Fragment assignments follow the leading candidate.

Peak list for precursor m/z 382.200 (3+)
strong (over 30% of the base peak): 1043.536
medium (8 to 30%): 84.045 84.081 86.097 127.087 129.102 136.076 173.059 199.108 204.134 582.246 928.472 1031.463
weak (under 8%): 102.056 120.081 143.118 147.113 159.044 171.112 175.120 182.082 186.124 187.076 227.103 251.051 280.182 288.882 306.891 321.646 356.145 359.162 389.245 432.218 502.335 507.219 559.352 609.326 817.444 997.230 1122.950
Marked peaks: 147.11: y1, 204.13: y2, 502.34: y4, 559.35: y5, 280.18: y5 2+, 817.44: y7, 1043.54: y9, 199.11: b2, 129.10: y1-H2O, 186.12: y2-H2O, 928.47: y8-H2O, 171.11: a2, 227.10: PE internal, 356.15: PEE internal, 84.05: immonium E-H2O, 84.08: immonium K-NH3, 86.10: immonium L/I, 102.06: immonium E
Shortlist:
  TPEEEGLK[Carbamidomethyl]GK (70%)
  something unlisted (30%)

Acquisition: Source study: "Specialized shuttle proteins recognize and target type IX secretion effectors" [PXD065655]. The origin of the sample is Flavobacterium johnsoniae. Proteins were cut into peptides with trypsin. Instrument used: Q Exactive Plus. Peaks come from MaxQuant's processed lists, in which most multiply charged fragments are given as 1+.